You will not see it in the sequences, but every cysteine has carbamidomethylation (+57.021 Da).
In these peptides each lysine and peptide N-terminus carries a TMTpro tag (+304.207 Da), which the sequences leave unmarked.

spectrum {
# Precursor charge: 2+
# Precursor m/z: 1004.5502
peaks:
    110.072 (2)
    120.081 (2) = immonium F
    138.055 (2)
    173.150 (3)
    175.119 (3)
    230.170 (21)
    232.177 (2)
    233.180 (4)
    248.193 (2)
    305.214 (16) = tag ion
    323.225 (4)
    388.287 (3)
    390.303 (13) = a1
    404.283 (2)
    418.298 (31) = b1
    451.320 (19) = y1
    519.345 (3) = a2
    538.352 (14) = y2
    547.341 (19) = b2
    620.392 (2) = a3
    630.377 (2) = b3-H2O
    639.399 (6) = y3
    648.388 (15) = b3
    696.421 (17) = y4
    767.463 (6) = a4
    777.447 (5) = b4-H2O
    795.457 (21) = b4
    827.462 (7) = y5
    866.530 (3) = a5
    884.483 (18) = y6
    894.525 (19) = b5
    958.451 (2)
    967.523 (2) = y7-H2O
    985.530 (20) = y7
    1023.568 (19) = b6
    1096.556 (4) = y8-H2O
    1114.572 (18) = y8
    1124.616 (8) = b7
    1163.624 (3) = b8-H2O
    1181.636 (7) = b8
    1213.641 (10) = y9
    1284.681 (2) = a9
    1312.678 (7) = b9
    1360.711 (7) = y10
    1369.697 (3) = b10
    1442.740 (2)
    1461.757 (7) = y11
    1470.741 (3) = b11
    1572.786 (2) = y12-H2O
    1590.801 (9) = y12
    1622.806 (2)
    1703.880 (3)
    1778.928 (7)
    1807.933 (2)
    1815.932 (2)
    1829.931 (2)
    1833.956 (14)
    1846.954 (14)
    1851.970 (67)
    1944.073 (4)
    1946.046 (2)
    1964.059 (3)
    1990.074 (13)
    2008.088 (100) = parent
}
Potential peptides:
  IETFVETGMGTSK (firm)
Monoisotopic mass: 2007.0844 Da
Share of listed intensity explained: 72%
Protein match: Interferon-inducible double-stranded RNA-dependent protein kinase activator A (PRKRA, A0A9F2R168)
Position in protein: 181-193
Organism: Python bivittatus
Observed mass: 2007.086 Da
Residues the ladder does not order: none

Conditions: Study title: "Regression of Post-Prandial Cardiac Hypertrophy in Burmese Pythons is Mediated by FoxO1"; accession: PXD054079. The material is from Python bivittatus. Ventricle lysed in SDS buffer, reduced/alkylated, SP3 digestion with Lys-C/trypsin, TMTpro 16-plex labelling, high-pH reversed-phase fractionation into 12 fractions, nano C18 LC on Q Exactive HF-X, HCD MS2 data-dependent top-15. Proteins were cut into peptides with trypsin. Recorded on Q Exactive HF-X. Note that fragments of known charge are reported as if singly charged.